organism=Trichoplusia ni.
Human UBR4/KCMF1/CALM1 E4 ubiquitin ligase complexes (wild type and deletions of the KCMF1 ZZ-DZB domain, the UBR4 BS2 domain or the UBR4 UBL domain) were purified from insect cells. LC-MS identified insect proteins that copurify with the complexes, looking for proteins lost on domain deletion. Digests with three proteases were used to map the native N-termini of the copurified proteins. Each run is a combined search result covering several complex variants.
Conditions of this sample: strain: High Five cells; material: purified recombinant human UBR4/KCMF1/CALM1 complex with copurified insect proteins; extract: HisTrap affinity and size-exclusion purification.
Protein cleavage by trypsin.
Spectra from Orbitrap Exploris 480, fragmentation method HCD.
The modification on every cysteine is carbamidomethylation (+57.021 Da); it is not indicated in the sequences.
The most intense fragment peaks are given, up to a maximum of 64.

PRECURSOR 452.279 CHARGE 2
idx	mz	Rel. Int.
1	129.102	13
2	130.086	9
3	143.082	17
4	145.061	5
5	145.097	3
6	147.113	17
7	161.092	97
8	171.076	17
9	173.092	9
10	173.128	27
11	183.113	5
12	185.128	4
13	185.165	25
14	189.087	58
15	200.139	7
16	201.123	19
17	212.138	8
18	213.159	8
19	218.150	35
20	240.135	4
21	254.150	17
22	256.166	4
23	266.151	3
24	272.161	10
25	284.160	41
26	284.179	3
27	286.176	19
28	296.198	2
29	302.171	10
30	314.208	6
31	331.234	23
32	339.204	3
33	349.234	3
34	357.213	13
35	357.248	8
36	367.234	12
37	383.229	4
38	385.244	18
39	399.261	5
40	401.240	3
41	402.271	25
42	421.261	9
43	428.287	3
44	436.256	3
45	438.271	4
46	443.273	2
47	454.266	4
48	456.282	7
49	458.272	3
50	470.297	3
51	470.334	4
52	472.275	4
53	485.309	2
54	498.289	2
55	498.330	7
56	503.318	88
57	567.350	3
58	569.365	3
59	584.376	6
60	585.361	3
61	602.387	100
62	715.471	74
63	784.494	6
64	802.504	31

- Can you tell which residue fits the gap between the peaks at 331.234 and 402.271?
  The gap is 71.037, which matches alanine (A), residue mass 71.037.

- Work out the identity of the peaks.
  147.113,y1
218.150,y2
331.234,y3
402.271,y4
503.318,y5
602.387,y6
715.471,y7
802.504,y8
189.087,b2
302.171,b3
401.240,b4
129.102,y1-H2O
130.086,y1-NH3
200.139,y2-H2O
201.123,y2-NH3
314.208,y3-NH3
385.244,y4-NH3
485.309,y5-H2O
584.376,y6-H2O
585.361,y6-NH3
349.234,y7-H2O++
784.494,y8-H2O
171.076,b2-H2O
284.160,b3-H2O
383.229,b4-H2O
161.092,a2
443.273,precursor-H2O++
145.097,TA-CO internal
173.092,TA internal
185.128,AL internal
185.165,LV-CO internal
213.159,LV internal
254.150,VTA-H2O internal
256.166,ALA internal
272.161,VTA internal
286.176,TAL internal
357.213,TALA internal

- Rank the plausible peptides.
  TSLVTALAK - 0.99

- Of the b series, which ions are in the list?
  b2, b3 and b4.

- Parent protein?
  Midasin (LOC113494871, A0A7E5VLK3), residues 1723 to 1731.

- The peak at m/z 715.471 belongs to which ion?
  Peak at m/z 715.471, assigned y7: the last 7 residues (LVTALAK), charge 1+.